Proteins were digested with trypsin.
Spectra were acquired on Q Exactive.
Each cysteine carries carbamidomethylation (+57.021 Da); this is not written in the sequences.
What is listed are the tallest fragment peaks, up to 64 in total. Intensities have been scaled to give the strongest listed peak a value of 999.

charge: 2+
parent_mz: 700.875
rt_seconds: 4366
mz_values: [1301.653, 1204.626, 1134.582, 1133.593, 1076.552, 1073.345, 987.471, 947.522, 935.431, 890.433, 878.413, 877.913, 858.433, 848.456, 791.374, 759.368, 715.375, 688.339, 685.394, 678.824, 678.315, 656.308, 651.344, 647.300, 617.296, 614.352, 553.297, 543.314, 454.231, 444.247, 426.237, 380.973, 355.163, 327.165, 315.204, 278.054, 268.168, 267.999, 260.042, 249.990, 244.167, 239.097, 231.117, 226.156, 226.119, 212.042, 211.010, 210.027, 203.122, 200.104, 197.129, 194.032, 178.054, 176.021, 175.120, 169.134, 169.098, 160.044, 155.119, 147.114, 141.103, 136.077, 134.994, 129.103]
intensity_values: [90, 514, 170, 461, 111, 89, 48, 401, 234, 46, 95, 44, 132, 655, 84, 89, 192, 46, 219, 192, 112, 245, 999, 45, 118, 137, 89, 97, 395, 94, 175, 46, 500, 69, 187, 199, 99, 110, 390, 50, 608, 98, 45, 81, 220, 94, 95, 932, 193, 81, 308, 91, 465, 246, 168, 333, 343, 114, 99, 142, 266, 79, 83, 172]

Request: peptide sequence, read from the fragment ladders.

Precursor at m/z 700.875 and 2+, hence neutral mass 1399.735 Da.

y series, read from the C-terminus, beginning at water plus a proton (19.018):
y1 147.114: +128.096 = K
y2 244.167: +97.053 = P
y3 315.204: +71.037 = A
y4 444.247: +129.043 = E
y5 543.314: +99.067 = V
y6 614.352: +71.038 = A
y7 685.394: +71.042 = A
y8 848.456: +163.062 = Y
y9 947.522: +99.066 = V
y(n) 1133.593: +186.071 = a gap consistent with W, or A + D, or E + G
y(n) 1204.626: +71.033 = A
Spacing between the final y ion and MH+: 196.12 = a gap consistent with P + V

b ladder, read from the N-terminal end, beginning with a proton (1.007):
b2 197.129: +196.122 = a gap consistent with P + V
b3 268.168: +71.039 = A
b(n) 454.231: +186.063 = a gap consistent with W, or A + D, or E + G
b(n) 553.297: +99.066 = V
b(n) 858.433: +305.136 = a gap, not read here

That gives [gap 196.122]A[gap 186.063]VYAAVEAPK; these steps do not settle the rest.

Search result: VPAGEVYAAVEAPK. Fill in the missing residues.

196.122: VP, 196.121 by calculation
186.063: GE, 186.064 by calculation
Total: 1399.735 Da calculated, 1399.735 Da from the precursor.

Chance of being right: 99%
Peak labels: 651.344 y13^2 | 848.456 y8 | 244.167 y2 | 1204.626 y12 | 355.163 internal-PAGE | 1133.593 y11 | 947.522 y9 | 454.231 b5 | 169.098 internal-PA | 169.134 a2 | 197.129 b2 | 141.103 internal-PA-CO | 226.119 internal-PAG | 685.394 y7 | 315.204 y3 | 426.237 y4-H2O | 129.103 y1-H2O | 147.114 y1 | 614.352 y6 | 858.433 b9 | 617.296 internal-PAGEVY | 268.168 b3 | 543.314 y5 | 444.247 y4 | 553.297 b6 | 226.156 y2-H2O | 136.077 Imm-Y